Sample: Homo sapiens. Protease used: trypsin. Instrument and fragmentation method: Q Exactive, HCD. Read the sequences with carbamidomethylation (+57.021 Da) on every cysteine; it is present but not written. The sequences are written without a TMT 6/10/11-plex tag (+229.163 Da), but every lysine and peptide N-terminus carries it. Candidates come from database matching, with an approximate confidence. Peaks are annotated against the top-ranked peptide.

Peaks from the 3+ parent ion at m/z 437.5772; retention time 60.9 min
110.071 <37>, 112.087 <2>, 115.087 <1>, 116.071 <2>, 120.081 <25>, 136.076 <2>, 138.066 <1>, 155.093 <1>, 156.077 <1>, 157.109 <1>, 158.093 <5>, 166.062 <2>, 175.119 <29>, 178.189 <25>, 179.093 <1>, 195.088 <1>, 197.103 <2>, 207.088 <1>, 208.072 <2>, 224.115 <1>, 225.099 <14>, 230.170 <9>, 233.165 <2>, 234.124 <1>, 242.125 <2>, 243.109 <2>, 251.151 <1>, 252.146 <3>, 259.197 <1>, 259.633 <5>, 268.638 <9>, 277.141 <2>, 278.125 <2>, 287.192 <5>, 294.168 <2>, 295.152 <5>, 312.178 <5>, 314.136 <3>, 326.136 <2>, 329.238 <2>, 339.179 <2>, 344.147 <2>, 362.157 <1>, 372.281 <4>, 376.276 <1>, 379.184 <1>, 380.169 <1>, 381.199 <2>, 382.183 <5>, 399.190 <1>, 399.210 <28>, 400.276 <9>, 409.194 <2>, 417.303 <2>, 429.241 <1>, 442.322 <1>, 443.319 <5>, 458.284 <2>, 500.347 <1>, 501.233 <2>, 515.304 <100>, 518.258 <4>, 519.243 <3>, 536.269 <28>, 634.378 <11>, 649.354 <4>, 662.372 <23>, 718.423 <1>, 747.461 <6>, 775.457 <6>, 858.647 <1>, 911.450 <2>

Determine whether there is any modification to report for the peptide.
No, nothing to report.

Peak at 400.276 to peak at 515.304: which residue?
The gap equals 115.028 and corresponds to aspartate (D), which has a residue mass of 115.027.

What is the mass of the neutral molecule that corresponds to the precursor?
It is 1309.710 Da, since (m/z − 1.00728) × 3 gives that value.

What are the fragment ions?
175.119 = y1 +R, 312.178 = y2 +H, 399.210 = y3 +S, 536.269 = y4 +H, 268.638 = y4(2+), 649.354 = y5 +L, 911.450 = y7 +DF, 287.192 = b1 +G, 400.276 = b2 +L, 515.304 = b3 +D, 662.372 = b4 +F, 775.457 = b5 +L, 157.109 = y1-H2O, 158.093 = y1-NH3, 294.168 = y2-H2O, 295.152 = y2-NH3, 381.199 = y3-H2O, 382.183 = y3-NH3, 518.258 = y4-H2O, 519.243 = y4-NH3, 259.633 = y4-H2O(2+), 259.197 = a1, 372.281 = a2, 634.378 = a4, 747.461 = a5, 197.103 = internal HS-CO, 207.088 = internal HS-H2O, 225.099 = internal HS, 251.151 = internal LH, 344.147 = internal HSH-H2O, 362.157 = internal HSH, 110.071 = H immonium, 112.087 = R-NH3 immonium, 120.081 = F immonium, 230.170 = intact tag

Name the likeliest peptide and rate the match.
GLDFLHSHR
Certainty: 0.99